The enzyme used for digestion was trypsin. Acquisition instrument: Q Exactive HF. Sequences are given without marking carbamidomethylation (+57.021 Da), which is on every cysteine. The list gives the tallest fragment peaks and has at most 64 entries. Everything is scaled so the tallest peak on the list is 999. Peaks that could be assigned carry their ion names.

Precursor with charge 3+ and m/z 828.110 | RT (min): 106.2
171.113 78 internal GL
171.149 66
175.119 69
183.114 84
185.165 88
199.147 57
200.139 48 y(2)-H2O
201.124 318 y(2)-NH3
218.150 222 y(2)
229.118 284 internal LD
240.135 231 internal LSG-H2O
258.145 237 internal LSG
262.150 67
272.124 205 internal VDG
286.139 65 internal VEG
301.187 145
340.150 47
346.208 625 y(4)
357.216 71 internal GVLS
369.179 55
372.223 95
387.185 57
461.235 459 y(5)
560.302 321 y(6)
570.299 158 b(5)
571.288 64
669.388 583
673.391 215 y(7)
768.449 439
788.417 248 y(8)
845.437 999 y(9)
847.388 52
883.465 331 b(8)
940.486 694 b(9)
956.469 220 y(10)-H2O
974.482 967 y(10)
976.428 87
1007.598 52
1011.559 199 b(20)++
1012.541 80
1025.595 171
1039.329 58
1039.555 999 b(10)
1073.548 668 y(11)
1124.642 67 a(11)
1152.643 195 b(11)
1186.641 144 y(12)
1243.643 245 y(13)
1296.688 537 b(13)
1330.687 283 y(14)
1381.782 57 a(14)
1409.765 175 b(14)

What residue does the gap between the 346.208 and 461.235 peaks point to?
The difference is 115.027, which corresponds to aspartate (D), residue mass 115.027.

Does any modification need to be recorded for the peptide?
No reportable modification.

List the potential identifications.
ANRLDVVDGVLSGLVEGDIVDGAAK
Reliability: secure

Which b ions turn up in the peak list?
b5, b8, b9, b10, b11, b13, b14 and b20.

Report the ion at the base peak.
m/z 845.437 is due to y(9), that is, the last 9 residues (GDIVDGAAK), charge 1+.

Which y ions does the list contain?
y2, y4, y5, y6, y7, y8, y9, y10, y11, y12, y13 and y14.